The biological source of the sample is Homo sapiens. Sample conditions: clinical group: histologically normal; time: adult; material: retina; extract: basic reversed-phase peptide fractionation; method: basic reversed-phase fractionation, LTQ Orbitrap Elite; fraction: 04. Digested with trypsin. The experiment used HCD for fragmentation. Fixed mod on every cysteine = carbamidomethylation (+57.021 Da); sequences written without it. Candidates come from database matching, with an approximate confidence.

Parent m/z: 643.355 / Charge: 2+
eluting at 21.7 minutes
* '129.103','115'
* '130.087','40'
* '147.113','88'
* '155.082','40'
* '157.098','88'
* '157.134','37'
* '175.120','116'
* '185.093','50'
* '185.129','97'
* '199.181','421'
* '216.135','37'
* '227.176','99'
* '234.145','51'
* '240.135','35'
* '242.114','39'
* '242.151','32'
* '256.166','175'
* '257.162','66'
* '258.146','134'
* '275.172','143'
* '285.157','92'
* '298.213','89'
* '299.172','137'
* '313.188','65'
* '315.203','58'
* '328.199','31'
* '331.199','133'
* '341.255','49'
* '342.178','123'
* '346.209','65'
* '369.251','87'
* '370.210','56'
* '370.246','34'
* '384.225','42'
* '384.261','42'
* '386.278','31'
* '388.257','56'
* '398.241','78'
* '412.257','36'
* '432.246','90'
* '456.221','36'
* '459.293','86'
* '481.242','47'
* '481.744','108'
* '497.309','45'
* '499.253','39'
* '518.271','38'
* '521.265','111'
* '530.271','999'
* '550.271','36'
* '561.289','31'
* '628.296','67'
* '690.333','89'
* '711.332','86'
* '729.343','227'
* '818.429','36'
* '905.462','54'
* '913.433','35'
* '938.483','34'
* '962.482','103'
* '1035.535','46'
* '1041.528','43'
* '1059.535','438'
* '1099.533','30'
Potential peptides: {"IIPGSKEETPSK": "99%"}
Modifications: none | Theoretical neutral mass: 1284.6925 Da | Share of listed intensity explained: 62% | Bonds covered: 10 of 11 | Source protein: MAGUK p55 subfamily member 7 (MPP7, Q5T2T1) | Protein positions: 216-227
Explained peaks:
* '129.103','115' <y1-H2O>
* '130.087','40' <y1-NH3>
* '147.113','88' <y1>
* '155.082','40' <internal-PG>
* '157.098','88' <internal-PS-CO>
* '157.134','37' <?>
* '175.120','116' <?>
* '185.093','50' <internal-PS>
* '185.129','97' <?>
* '199.181','421' <a2>
* '216.135','37' <y2-H2O>
* '227.176','99' <b2>
* '234.145','51' <y2>
* '240.135','35' <internal-KE-H2O>
* '242.114','39' <internal-PGS>
* '242.151','32' <?>
* '256.166','175' <?>
* '257.162','66' <?>
* '258.146','134' <internal-KE>
* '275.172','143' <?>
* '285.157','92' <?>
* '298.213','89' <?>
* '299.172','137' <?>
* '313.188','65' <y3-H2O>
* '315.203','58' <?>
* '328.199','31' <?>
* '331.199','133' <y3>
* '341.255','49' <?>
* '342.178','123' <?>
* '346.209','65' <?>
* '369.251','87' <?>
* '370.210','56' <internal-PGSK>
* '370.246','34' <?>
* '384.225','42' <?>
* '384.261','42' <?>
* '386.278','31' <?>
* '388.257','56' <?>
* '398.241','78' <?>
* '412.257','36' <?>
* '432.246','90' <y4>
* '456.221','36' <?>
* '459.293','86' <?>
* '481.242','47' <?>
* '481.744','108' <y9++>
* '497.309','45' <?>
* '499.253','39' <internal-PGSKE>
* '518.271','38' <b10-NH3++>
* '521.265','111' <y10-H2O++>
* '530.271','999' <y10++>
* '550.271','36' <?>
* '561.289','31' <y5>
* '628.296','67' <internal-PGSKEE>
* '690.333','89' <y6>
* '711.332','86' <?>
* '729.343','227' <?>
* '818.429','36' <y7>
* '905.462','54' <y8>
* '913.433','35' <?>
* '938.483','34' <b9-NH3>
* '962.482','103' <y9>
* '1035.535','46' <b10-NH3>
* '1041.528','43' <y10-H2O>
* '1059.535','438' <y10>
* '1099.533','30' <?>